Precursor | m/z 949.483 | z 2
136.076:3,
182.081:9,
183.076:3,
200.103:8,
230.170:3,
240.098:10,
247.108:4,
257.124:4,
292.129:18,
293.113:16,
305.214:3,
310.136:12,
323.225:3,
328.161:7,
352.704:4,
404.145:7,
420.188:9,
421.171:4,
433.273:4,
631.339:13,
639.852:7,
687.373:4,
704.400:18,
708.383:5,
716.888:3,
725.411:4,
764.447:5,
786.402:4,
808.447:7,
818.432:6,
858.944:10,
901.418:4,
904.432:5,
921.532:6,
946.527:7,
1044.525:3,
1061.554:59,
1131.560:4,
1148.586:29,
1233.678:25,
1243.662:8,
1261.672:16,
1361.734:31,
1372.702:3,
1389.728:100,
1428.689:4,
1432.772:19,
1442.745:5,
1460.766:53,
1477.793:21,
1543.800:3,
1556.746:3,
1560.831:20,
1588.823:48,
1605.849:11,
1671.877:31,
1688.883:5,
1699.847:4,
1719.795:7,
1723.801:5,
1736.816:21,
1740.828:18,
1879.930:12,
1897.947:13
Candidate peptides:
- [TMTpro]-RQDLEDSLQAQQY, 0.98
Modifications: a TMTpro tag on the N-terminus
Elemental formula: C74[13C]7H129N21[15N]2O29
Calculated mass: 1896.9502 Da
Bond coverage: 9 of 12
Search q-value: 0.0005
Fragment ions:
ion	m/z
imm. Y	136.076
y1	182.081
int(QA)	200.103
int(QQ)	257.124
y2-H2O	292.129
y2-NH3	293.113
whole tag	305.214
y2	310.136
int(QAQ)	328.161
y3-H2O	420.188
y3-NH3	421.171
b8++	631.339
b3-NH3	687.373
b3	704.400
b11-NH3++	786.402
b12++	858.944
b5	946.527
b6-NH3	1044.525
b6	1061.554
b7-NH3	1131.560
b7	1148.586
a8	1233.678
b8-H2O	1243.662
b8	1261.672
a9	1361.734
b9-NH3	1372.702
b9	1389.728
a10	1432.772
b10-H2O	1442.745
b10	1460.766
a11	1560.831
b11	1588.823
b12-NH3	1699.847
parent	1897.947

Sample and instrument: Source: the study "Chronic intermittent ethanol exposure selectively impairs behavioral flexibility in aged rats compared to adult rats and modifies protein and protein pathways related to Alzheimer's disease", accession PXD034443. Species of origin: Rattus norvegicus. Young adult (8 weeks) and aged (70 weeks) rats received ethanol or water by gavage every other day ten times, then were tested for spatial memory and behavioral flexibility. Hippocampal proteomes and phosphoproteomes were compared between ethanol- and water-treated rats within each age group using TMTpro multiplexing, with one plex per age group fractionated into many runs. Experimental condition: material: hippocampus; time: aged (70 weeks old at start); tmt mix: ethanol gavage and water gavage rats; fraction: 10. Enzyme used for proteolysis: trypsin. Measured on Q Exactive HF.